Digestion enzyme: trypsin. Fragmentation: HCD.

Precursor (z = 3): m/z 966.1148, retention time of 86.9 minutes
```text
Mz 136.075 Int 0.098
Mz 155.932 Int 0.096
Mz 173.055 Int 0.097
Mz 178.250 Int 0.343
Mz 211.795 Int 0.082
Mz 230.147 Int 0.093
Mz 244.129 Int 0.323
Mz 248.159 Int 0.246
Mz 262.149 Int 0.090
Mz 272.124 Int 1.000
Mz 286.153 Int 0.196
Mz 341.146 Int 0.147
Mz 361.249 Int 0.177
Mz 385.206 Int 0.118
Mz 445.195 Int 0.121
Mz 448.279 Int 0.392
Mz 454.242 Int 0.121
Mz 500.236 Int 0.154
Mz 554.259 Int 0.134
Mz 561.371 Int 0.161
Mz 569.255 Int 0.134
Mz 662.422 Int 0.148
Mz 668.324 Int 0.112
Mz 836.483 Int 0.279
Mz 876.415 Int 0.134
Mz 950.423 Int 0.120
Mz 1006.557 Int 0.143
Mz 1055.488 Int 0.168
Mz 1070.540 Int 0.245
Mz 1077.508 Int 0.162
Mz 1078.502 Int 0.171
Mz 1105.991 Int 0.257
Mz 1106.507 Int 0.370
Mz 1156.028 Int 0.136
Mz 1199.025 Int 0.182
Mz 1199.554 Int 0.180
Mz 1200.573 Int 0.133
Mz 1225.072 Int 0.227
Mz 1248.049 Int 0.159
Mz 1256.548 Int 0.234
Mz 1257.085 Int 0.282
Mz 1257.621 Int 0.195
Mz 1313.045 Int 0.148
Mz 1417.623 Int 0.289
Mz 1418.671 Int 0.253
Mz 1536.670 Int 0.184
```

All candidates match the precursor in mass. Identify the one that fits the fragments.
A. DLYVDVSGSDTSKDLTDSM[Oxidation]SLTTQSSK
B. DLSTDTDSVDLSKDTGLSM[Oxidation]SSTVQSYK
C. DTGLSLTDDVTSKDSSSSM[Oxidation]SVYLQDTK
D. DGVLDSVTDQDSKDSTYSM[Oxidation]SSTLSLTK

D, DGVLDSVTDQDSKDSTYSM[Oxidation]SSTLSLTK. Per candidate, the matched b and y ions number 0 for A, 0 for B, 1 for C and 14 for D.

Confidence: 0.99
Peak labels: Imm-Y (136.075), b2 (173.055), y2-H2O (230.147), a3 (244.129), y2 (248.159), b3 (272.124), y3 (361.249), b4 (385.206), y4 (448.279), b5 (500.236), y5 (561.371), b6-H2O (569.255), b7-H2O (668.324), y8 (836.483), y16²⁺ (876.415), y19²⁺ (1055.488), y10 (1070.540), y20²⁺ (1105.991), y23-NH3²⁺ (1248.049), y23²⁺ (1256.548)